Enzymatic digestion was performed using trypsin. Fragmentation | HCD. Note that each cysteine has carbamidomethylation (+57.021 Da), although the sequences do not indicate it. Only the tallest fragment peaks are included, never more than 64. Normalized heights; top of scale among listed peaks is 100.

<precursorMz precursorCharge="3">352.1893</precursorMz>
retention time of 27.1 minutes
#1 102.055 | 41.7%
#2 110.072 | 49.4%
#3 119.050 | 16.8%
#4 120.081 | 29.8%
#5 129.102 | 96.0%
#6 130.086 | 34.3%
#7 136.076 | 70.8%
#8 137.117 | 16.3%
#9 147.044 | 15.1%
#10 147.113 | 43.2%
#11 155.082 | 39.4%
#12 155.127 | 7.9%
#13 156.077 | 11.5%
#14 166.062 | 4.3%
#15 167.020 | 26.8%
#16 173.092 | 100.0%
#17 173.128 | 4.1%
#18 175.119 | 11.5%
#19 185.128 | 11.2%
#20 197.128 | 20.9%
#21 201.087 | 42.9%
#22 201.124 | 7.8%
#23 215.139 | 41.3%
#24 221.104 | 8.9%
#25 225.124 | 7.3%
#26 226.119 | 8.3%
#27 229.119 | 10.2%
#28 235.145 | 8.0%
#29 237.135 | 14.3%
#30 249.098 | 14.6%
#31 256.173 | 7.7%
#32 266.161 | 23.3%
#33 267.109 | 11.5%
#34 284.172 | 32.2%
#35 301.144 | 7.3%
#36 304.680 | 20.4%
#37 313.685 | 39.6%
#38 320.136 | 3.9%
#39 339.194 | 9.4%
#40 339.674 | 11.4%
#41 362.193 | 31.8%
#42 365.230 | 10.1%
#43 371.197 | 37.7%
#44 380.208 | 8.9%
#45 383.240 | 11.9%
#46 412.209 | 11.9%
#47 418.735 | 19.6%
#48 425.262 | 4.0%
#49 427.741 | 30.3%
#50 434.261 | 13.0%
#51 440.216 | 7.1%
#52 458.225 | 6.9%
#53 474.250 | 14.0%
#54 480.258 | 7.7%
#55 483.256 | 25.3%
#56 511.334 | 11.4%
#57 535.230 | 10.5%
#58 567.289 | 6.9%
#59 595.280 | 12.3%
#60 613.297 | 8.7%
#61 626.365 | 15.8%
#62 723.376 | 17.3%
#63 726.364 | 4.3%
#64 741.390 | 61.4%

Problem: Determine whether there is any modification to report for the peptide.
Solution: Yes. Modification(s): deamidation on N4.

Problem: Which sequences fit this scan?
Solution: AELN[Deamidated]DKVHK (99%)

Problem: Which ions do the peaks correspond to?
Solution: y1 at 147.113 | y2 at 284.172 | y3 at 383.240 | y4 at 511.334 | y4^2+ at 256.173 | y5 at 626.365 | y5^2+ at 313.685 | y6 at 741.390 | y6^2+ at 371.197 | y7^2+ at 427.741 | b2 at 201.087 | y1-H2O at 129.102 | y1-NH3 at 130.086 | y2-H2O at 266.161 | y3-H2O at 365.230 | y5-H2O^2+ at 304.680 | y6-H2O at 723.376 | y6-H2O^2+ at 362.193 | y7-H2O^2+ at 418.735 | y8-H2O^2+ at 483.256 | a2 at 173.092 | LN[Deamidated]-CO internal at 201.124 | LN[Deamidated] internal at 229.119 | VH internal at 237.135 | N[Deamidated]DKV internal at 458.225 | DKVH internal at 480.258 | Imm-E at 102.055 | Imm-H at 110.072

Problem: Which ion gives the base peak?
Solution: You are looking at a2 at m/z 173.092, which corresponds to the first 2 residues (AE), charge 1+, minus CO.

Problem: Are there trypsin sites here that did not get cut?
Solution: The sequence shows 1: after K6.